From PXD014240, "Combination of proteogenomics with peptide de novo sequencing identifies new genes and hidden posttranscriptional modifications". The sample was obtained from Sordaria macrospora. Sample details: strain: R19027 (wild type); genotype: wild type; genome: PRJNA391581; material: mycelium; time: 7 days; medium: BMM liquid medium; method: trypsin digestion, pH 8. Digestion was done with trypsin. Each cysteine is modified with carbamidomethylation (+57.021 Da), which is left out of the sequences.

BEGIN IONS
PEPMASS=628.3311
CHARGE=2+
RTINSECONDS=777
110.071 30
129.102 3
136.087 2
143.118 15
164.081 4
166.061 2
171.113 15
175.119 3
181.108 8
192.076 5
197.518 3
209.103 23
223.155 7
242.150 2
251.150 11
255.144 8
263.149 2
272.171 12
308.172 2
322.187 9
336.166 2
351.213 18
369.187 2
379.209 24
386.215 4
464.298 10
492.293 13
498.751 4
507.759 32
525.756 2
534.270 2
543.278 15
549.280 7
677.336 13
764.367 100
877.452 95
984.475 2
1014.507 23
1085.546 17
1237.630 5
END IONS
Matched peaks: 175.119 is y1 +R; 272.171 is y2 +P; 386.215 is y3 +N; 549.280 is y4 +Y; 677.336 is y5 +Q; 764.367 is y6 +S; 877.452 is y7 +L; 1014.507 is y8 +H; 507.759 is y8^2; 1085.546 is y9 +A; 543.278 is y9^2; 171.113 is b2 +AV; 242.150 is b3 +A; 379.209 is b4 +H; 492.293 is b5 +L; 255.144 is y2-NH3; 369.187 is y3-NH3; 498.751 is y8-H2O^2; 534.270 is y9-H2O^2; 143.118 is a2; 351.213 is a4; 464.298 is a5; 181.108 is int. AH-CO; 209.103 is int. AH; 223.155 is int. HL-CO; 251.150 is int. HL; 308.172 is int. VAH; 322.187 is int. AHL; 110.071 is immonium H
Candidate: AVAHLSQYNPR
Chance of being right: 0.99
Calculated monoisotopic mass: 1254.6469 Da
Precursor error: +0.6 ppm
Backbone bonds with an ion: 9 of 10
Protein: F-box domain-containing protein (SMACR_02533, A0A8S8ZLJ6)
Protein positions: 721-731
Species: Sordaria macrospora
Observed mass: 1254.648 Da
Order not fixed by the main ion series: A1-V2